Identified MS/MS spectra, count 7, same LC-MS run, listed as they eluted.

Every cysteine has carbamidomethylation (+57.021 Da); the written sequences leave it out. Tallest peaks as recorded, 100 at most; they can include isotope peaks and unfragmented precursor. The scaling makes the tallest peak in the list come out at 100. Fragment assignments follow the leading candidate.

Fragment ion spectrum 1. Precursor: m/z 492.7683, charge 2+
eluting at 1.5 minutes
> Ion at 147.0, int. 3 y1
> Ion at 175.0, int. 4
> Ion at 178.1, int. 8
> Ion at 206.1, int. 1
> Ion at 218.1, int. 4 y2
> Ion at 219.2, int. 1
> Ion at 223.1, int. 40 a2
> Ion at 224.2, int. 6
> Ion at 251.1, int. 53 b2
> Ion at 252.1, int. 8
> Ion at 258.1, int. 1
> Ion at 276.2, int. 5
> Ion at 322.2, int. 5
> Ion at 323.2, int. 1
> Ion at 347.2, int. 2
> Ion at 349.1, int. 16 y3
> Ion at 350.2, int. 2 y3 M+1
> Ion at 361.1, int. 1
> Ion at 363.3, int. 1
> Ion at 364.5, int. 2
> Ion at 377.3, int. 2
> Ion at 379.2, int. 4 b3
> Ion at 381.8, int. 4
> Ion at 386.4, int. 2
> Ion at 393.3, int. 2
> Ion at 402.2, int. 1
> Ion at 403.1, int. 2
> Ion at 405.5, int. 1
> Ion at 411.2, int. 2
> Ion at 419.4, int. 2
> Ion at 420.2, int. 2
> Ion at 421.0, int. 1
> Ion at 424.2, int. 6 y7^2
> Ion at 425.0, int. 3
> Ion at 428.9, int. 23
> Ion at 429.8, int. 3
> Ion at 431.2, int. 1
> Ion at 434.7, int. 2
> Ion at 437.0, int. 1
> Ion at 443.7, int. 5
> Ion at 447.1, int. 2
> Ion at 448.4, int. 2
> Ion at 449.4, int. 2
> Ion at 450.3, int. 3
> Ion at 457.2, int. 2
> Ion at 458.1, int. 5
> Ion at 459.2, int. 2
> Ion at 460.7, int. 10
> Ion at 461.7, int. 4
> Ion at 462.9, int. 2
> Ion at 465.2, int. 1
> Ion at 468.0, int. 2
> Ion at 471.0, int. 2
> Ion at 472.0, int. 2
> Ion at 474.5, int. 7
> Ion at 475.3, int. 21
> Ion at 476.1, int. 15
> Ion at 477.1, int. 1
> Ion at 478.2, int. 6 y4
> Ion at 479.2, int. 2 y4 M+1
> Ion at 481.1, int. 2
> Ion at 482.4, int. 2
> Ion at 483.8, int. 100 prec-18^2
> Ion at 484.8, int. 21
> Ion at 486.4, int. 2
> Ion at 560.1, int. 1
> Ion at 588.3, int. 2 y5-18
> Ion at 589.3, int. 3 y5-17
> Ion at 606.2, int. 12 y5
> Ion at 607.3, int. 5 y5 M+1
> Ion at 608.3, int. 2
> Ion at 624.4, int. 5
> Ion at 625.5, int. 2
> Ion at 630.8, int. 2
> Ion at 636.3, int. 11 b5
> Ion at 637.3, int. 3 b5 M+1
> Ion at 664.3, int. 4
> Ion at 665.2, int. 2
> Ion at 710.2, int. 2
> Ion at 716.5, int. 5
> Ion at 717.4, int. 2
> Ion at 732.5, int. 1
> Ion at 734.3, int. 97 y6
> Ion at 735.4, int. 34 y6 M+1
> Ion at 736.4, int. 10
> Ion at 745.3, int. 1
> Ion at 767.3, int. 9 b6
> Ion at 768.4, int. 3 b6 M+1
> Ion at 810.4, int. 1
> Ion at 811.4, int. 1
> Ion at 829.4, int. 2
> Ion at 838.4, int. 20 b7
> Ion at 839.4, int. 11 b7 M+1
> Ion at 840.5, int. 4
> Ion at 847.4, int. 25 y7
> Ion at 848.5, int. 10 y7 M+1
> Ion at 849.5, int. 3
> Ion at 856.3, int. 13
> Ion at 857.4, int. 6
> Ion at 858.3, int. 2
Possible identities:
1) HIKQEMAK [99%]
Mods: none
Protein's organism: Rattus norvegicus

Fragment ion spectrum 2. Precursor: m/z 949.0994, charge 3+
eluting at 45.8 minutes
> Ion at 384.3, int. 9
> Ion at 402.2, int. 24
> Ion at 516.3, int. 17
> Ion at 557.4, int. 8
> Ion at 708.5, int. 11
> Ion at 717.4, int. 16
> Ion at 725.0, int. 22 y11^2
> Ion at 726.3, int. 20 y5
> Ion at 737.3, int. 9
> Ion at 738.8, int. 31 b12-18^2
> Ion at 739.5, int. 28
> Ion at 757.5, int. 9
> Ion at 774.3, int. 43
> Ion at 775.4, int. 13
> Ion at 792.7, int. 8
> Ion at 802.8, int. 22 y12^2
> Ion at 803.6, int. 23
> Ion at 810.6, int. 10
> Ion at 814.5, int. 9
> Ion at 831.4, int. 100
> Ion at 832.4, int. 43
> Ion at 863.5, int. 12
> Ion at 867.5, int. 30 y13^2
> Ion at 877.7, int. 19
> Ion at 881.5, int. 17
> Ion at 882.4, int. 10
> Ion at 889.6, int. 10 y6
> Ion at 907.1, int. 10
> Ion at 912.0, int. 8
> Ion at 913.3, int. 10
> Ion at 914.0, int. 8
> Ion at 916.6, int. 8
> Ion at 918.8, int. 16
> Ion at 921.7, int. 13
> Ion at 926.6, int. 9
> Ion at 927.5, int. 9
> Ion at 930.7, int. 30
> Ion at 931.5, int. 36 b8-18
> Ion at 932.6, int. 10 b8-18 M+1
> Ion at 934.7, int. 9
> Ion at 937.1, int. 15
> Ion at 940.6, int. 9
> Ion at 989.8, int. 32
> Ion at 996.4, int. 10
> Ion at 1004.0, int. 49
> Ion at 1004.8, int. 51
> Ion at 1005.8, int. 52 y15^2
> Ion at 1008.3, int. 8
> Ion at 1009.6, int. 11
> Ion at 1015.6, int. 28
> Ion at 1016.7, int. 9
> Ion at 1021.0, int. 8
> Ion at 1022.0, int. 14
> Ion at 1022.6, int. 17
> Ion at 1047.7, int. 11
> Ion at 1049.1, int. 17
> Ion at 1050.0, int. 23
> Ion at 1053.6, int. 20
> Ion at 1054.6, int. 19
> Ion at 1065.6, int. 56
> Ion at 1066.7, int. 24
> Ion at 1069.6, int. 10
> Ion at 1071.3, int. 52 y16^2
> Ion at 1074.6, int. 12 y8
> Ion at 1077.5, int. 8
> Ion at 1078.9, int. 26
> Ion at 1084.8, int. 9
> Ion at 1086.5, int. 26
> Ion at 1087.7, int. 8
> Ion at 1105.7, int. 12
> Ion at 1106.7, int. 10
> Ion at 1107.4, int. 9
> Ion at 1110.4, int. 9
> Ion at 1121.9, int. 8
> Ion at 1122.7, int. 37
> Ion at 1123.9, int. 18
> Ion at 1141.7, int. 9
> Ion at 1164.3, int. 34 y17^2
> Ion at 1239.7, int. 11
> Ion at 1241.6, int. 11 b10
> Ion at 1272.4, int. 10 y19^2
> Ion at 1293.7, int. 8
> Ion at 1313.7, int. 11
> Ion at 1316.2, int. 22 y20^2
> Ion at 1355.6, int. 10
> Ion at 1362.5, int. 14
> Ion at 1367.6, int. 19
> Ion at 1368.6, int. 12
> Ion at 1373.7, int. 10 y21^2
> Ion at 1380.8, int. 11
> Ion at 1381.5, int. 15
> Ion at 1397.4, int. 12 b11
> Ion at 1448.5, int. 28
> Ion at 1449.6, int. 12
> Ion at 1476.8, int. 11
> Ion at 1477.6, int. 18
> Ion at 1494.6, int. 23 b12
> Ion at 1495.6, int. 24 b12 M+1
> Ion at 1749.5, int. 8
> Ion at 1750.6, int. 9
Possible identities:
1) VDSGCWMLYERPNYQGYQYFLR [99%]
Mods: only the fixed ones
Protein's organism: Rattus norvegicus

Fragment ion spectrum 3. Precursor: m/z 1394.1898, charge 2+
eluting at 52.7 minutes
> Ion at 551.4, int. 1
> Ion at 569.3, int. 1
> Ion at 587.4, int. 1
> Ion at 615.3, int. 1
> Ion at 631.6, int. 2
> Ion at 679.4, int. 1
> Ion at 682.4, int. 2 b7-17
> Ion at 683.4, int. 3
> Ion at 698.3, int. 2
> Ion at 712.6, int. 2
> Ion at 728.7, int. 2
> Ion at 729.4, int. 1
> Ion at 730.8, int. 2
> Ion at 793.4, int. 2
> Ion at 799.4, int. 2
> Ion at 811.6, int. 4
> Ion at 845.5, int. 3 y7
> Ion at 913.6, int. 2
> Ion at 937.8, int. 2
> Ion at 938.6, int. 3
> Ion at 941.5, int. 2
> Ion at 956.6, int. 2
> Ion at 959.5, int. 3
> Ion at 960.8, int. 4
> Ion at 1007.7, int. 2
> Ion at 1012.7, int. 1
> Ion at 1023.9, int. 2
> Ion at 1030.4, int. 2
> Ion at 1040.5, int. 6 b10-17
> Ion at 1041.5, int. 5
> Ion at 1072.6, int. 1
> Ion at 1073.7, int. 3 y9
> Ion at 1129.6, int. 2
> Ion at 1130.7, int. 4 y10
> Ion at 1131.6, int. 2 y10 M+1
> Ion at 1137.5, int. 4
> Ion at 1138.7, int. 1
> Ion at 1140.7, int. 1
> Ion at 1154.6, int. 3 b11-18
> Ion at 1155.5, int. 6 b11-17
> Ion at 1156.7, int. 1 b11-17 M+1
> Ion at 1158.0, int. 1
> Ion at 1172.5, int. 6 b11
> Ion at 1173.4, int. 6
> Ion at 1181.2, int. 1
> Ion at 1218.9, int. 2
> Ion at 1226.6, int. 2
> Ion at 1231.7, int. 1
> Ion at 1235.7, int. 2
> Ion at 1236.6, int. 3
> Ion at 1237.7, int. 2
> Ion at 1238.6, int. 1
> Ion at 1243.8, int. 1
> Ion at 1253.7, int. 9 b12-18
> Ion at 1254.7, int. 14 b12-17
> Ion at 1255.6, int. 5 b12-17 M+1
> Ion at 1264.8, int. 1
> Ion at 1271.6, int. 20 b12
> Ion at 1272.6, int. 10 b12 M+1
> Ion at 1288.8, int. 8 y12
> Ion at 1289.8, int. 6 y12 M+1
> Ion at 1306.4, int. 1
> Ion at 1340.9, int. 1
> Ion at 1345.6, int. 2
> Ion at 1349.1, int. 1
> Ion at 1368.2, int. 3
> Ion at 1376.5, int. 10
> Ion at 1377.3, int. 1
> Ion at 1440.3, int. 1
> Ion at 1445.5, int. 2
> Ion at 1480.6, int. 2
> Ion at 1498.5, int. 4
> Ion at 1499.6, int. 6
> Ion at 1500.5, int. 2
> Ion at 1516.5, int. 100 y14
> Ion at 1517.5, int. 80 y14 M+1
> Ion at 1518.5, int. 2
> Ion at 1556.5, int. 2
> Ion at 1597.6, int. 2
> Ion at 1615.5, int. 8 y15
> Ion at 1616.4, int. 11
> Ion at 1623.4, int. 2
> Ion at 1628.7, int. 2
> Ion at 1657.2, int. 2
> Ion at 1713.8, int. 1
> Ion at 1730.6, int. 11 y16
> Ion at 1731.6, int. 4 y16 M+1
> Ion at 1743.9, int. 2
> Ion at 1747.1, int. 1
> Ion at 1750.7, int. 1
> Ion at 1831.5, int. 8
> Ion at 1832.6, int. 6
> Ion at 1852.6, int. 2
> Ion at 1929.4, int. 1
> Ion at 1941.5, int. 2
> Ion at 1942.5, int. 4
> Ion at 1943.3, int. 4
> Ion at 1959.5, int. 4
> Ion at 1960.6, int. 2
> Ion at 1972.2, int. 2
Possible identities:
1) QLAGSELEQTDVPMGTGLDDVLETIR [99%]
Mods: none

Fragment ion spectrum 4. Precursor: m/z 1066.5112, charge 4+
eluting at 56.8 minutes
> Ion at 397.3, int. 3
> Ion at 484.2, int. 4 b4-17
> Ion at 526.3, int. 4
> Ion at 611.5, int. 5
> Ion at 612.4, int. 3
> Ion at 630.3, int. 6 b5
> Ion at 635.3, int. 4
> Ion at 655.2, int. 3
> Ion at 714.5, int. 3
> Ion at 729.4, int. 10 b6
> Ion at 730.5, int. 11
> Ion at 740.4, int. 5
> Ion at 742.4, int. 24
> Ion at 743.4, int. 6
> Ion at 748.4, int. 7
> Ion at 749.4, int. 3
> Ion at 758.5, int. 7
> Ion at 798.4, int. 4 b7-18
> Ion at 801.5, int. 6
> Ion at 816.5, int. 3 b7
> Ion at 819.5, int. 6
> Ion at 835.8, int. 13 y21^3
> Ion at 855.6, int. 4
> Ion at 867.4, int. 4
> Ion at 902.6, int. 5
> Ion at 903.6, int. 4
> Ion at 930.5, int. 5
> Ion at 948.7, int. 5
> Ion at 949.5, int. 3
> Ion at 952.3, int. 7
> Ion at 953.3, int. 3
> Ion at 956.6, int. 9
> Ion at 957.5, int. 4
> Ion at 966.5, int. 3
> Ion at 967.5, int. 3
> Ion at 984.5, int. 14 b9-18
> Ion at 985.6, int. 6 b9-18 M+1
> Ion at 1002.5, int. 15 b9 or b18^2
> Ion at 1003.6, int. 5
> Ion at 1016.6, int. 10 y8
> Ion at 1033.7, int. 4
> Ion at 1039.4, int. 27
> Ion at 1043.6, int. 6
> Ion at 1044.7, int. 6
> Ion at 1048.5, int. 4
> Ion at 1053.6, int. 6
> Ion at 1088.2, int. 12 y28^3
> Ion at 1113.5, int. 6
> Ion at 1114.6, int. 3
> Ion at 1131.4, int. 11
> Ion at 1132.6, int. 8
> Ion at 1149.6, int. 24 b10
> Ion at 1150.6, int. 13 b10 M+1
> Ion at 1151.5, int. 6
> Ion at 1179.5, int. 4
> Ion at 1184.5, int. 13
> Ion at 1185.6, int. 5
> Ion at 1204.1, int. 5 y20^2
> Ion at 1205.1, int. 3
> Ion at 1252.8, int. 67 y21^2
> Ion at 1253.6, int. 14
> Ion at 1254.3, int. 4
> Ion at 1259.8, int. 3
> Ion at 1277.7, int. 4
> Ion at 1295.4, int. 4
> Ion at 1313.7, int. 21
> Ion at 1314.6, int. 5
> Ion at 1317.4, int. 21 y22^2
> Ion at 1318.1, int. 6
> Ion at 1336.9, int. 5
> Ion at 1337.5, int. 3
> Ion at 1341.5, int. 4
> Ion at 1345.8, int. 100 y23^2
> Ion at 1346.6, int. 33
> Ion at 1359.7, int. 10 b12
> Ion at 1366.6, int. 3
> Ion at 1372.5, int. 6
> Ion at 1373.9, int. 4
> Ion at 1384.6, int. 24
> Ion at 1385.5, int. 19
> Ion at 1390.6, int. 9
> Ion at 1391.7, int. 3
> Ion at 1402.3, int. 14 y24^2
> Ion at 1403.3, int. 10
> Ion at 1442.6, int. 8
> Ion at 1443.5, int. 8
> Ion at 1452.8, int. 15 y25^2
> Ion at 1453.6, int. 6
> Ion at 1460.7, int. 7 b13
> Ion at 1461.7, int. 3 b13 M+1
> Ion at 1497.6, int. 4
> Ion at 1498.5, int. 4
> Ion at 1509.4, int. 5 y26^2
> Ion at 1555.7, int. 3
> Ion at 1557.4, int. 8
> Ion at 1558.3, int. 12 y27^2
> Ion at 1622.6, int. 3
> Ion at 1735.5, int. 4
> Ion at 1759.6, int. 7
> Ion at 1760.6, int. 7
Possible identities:
1) WGQEEVSSVFPLTLGEPFEVEVSADTEHFHIYAQEQK [90%]
Mods: none
Protein's organism: Rattus norvegicus

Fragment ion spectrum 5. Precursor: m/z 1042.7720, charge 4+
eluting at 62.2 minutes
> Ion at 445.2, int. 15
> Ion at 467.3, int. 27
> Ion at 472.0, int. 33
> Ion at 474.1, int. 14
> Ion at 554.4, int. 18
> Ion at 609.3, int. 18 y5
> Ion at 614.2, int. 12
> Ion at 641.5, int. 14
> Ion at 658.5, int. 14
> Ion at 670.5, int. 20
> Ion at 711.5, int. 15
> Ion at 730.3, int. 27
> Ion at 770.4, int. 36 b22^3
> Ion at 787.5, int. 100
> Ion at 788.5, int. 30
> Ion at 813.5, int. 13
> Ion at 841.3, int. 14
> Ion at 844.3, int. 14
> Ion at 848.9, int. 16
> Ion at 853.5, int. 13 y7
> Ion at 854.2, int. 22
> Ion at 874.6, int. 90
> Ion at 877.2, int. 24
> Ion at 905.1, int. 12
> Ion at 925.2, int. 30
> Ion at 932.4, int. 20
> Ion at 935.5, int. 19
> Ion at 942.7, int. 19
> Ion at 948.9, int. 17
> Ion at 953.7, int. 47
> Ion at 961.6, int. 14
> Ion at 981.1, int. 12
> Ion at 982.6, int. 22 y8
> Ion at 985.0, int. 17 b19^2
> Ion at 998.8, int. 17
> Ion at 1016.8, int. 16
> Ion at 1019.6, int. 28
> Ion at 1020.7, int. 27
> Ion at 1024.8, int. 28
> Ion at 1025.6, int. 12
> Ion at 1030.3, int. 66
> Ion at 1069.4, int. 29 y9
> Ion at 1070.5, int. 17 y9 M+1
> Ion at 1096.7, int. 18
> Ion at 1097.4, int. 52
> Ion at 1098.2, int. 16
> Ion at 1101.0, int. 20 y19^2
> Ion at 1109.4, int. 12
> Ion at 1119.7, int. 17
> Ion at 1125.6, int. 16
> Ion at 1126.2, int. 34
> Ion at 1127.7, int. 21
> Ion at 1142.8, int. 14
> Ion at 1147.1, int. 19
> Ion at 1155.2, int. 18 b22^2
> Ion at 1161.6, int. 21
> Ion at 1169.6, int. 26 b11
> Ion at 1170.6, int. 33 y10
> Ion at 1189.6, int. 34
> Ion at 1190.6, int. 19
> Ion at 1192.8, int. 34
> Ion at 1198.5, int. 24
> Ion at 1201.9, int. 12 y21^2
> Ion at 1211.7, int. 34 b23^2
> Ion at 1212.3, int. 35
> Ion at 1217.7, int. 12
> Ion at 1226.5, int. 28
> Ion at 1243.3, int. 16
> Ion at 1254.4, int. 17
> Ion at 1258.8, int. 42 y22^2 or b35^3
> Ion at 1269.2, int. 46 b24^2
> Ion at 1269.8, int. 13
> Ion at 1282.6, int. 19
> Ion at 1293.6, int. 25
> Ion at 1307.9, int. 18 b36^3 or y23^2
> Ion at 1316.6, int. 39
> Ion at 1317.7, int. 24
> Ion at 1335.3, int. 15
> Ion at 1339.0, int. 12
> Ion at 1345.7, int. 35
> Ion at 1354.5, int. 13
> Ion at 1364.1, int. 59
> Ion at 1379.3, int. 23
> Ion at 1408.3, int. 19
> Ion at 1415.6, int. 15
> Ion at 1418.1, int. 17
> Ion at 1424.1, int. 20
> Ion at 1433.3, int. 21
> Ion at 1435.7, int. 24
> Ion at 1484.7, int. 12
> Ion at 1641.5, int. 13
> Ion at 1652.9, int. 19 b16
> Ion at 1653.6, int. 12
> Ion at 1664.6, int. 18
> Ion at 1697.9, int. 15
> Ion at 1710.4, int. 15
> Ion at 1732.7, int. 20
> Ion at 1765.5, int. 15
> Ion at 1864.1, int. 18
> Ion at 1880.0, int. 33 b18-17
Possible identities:
1) NILSTPIMNGKDVVAVIMAVNKLDGPCFTSEDEDVFTK [90%]
Mods: only the fixed ones
Protein's organism: Rattus norvegicus

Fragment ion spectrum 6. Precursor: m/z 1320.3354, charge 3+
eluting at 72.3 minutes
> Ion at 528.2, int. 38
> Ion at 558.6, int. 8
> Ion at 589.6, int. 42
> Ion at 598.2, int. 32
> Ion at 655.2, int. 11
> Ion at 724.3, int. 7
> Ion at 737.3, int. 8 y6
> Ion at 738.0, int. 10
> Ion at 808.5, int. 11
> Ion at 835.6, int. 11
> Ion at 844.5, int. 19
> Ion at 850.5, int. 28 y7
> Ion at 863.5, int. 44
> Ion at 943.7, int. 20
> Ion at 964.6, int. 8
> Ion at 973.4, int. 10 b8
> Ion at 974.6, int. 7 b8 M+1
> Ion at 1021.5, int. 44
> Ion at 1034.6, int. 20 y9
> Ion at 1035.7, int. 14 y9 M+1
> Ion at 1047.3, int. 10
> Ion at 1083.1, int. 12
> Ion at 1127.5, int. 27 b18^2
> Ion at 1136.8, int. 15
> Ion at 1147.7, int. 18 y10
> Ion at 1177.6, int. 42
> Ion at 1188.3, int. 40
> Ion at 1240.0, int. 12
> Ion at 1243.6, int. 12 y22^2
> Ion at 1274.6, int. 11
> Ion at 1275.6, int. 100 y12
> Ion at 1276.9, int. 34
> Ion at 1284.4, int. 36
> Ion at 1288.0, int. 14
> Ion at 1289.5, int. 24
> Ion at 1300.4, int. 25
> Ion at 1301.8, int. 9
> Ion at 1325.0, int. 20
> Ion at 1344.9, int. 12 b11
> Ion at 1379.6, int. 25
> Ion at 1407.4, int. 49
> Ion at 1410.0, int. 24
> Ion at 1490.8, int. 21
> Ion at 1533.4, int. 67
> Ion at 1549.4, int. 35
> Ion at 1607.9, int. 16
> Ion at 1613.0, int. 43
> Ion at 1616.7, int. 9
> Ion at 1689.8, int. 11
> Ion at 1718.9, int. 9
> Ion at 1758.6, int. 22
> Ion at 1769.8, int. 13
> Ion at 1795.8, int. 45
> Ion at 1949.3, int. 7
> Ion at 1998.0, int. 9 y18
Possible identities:
1) LMDDLDRNKDQEVNFQEYVAFLGALALIYNEALK [90%]
Mods: none
Protein's organism: Rattus norvegicus

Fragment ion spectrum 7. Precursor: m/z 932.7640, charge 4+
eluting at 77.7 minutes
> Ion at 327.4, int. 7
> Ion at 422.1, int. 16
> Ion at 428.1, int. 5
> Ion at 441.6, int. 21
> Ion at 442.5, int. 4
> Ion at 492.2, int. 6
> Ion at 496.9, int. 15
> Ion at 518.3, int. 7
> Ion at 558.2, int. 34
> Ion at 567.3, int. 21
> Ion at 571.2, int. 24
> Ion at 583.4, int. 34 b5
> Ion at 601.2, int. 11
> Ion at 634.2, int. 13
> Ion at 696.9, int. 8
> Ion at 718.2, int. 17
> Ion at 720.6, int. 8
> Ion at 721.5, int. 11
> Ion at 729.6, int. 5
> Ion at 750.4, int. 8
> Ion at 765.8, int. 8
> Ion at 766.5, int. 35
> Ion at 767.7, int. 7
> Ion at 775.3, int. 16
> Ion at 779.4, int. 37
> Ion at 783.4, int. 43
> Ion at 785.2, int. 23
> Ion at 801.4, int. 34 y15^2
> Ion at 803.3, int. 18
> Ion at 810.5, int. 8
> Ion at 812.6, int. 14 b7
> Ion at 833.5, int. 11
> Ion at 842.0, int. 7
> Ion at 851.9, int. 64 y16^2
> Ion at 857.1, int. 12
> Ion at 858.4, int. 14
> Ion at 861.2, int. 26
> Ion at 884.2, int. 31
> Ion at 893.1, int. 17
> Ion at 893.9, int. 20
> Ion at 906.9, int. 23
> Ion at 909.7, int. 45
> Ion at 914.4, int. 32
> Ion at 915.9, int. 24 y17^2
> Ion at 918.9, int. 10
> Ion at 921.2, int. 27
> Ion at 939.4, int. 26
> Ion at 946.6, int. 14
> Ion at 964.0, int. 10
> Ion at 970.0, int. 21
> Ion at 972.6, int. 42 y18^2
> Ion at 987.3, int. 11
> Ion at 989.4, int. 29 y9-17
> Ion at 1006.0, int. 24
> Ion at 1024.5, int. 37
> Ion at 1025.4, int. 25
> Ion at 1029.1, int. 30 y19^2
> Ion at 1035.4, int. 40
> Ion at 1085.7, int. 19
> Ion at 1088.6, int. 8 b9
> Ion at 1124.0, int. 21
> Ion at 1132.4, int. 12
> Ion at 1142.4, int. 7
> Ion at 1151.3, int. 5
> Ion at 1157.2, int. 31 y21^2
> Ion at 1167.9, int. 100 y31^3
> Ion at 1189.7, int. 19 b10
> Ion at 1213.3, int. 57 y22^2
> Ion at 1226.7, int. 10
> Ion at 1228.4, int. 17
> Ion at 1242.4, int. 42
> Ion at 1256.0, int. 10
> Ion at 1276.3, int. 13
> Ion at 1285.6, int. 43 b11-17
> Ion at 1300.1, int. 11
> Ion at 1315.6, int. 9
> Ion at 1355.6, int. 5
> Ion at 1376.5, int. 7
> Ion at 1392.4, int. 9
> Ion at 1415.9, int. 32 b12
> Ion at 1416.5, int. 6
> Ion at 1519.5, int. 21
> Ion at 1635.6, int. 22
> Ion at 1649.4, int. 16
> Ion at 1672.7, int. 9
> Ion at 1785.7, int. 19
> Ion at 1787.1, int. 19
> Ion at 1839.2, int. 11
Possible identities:
1) NLLEIQTYITILQQIIQTAPQVSLVTGGMREEK [90%]
Mods: none
Protein's organism: Rattus norvegicus

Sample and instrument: The material is from Rattus norvegicus. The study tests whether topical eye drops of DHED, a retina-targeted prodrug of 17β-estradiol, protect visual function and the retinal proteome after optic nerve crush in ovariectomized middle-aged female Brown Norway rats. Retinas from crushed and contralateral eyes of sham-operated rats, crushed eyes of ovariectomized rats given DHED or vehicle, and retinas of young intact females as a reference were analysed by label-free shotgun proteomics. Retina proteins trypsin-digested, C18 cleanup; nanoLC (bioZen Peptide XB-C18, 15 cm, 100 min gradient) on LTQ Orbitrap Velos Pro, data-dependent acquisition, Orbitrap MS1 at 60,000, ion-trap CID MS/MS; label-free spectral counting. enzyme=trypsin. Recorded on LTQ Orbitrap Velos. MS2 resolution: low (0.5 m/z tolerance).